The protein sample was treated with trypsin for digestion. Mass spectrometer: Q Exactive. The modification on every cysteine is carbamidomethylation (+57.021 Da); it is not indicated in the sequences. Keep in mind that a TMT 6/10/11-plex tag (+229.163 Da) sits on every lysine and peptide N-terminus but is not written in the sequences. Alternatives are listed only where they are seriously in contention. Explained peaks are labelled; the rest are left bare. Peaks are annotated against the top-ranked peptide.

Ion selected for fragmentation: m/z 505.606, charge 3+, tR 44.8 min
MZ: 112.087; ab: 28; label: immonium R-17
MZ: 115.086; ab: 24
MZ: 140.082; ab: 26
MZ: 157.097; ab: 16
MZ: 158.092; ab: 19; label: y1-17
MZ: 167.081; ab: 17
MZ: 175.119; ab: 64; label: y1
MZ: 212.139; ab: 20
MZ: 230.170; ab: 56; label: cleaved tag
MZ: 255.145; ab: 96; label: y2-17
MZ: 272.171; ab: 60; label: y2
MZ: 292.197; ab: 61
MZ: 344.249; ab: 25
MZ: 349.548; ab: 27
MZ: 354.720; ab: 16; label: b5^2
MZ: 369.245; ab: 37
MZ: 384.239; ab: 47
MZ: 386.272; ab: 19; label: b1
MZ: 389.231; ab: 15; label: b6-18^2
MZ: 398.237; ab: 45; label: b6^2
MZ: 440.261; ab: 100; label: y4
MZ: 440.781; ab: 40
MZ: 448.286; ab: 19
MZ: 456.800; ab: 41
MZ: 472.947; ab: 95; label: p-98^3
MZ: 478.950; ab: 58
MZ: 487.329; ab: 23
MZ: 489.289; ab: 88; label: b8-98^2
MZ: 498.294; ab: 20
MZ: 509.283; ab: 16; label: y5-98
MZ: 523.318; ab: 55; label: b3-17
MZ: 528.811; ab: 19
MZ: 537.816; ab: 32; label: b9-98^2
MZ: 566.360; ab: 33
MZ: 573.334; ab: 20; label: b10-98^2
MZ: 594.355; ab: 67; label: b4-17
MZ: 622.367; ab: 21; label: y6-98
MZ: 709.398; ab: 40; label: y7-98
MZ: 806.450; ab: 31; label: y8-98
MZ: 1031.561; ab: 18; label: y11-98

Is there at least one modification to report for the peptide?
Yes. Modification entry: phosphorylation on S8.

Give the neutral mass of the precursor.
1513.796 Da; that is (m/z − 1.00728) times 3.

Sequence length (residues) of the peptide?
Residues: 12.

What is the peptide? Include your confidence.
  RPGAPSLS(+79.97)PAPR 98%

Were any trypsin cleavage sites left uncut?
Missed cleavages: none.

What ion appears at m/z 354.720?
It is b5^2 at m/z 354.720: the first 5 residues (RPGAP), charge 2+.